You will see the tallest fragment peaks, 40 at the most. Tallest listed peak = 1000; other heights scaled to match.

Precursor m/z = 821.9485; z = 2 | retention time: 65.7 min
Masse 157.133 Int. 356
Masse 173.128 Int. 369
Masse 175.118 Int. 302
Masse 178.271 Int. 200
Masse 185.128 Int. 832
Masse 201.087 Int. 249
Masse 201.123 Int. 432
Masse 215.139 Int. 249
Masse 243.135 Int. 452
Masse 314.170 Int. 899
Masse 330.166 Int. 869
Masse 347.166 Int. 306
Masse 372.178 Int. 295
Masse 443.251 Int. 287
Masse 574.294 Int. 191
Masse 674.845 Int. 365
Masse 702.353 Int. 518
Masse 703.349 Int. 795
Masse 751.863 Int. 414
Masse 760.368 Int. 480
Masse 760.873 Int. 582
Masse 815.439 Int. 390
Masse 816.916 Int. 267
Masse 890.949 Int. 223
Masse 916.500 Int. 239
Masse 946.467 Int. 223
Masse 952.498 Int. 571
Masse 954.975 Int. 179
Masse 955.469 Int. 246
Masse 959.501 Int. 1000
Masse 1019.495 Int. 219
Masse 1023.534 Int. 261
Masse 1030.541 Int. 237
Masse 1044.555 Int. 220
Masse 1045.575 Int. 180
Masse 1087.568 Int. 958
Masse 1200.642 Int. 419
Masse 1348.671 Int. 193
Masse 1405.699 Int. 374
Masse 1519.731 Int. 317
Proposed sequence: SLEIIGAPFSK(carb)GQPR, fairly confident, 85%
Modified residues: carbamylation on K11
Chemical formula: C73H119N21O22
Explained intensity: 30%
Backbone bonds with an ion: 7 of 14
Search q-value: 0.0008
Organism: Mus musculus
Precursor neutral mass: 1641.882 Da
Peaks accounted for:
y1 175.118
y8 959.501
y9 1030.541
y10 1087.568
y11 1200.642
b2 201.123
b3 330.166
b4 443.251
a2 173.128

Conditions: The sample was prepared from Mus musculus. The sample: material: liver; time: adult; extract: 80S ribosome (monosome) proteins. Digestion of the proteins employed trypsin. Instrument: Orbitrap Fusion Lumos, HCD.